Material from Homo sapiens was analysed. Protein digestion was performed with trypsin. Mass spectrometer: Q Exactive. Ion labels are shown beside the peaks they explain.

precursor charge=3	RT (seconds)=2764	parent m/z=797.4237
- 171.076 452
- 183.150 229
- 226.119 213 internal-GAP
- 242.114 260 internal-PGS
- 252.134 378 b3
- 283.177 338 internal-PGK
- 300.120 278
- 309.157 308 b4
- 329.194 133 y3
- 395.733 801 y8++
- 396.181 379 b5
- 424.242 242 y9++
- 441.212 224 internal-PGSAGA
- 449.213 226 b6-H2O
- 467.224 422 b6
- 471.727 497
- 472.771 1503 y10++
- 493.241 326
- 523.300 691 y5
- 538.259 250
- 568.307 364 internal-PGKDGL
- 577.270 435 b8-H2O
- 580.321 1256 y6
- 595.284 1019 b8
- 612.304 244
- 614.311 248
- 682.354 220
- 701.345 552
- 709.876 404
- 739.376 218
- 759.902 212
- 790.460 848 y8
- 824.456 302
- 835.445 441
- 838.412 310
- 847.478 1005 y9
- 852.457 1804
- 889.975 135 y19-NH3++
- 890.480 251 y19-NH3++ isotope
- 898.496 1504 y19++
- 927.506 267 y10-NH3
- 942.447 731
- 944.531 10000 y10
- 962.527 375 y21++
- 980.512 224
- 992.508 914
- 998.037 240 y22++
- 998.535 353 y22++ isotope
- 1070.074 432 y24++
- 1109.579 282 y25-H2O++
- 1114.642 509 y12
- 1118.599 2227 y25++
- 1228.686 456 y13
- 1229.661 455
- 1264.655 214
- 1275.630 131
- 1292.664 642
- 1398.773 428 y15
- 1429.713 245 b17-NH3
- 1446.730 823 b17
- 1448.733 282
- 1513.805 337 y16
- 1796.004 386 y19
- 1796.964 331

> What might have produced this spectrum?
GPPGSAGAPGKDGLNGLPGPIGPPGPR
Confidence: 99%

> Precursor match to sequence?
A theoretical m/z of 797.4240 puts the error at -0.4 ppm.

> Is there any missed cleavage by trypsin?
1; cleavage was missed after K11.